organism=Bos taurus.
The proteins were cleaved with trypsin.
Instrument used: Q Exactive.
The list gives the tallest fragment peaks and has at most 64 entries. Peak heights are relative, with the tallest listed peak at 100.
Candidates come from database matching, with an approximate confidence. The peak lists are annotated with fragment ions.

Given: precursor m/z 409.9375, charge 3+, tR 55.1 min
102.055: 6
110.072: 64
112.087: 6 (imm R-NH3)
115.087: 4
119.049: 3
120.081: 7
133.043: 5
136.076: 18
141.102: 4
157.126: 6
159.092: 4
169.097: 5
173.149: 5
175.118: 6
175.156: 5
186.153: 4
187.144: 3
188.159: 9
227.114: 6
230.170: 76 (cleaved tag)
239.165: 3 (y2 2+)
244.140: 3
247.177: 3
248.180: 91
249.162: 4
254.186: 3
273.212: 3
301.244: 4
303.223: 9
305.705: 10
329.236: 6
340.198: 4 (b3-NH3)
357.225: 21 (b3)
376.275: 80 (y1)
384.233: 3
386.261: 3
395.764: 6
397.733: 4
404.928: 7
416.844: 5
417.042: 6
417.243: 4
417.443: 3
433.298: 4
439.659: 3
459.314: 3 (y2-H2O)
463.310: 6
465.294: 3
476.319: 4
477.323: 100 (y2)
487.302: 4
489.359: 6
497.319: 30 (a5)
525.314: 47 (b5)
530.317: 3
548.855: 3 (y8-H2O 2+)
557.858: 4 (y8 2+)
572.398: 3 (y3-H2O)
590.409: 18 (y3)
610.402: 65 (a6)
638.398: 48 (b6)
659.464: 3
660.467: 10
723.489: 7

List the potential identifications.
LSRPAIITK[+229.1629] - secure

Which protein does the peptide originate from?
Plasminogen (PLG, P06868), residues 673 to 681.

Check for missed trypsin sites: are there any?
Zero.

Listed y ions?
y1, y2, y3 and y8.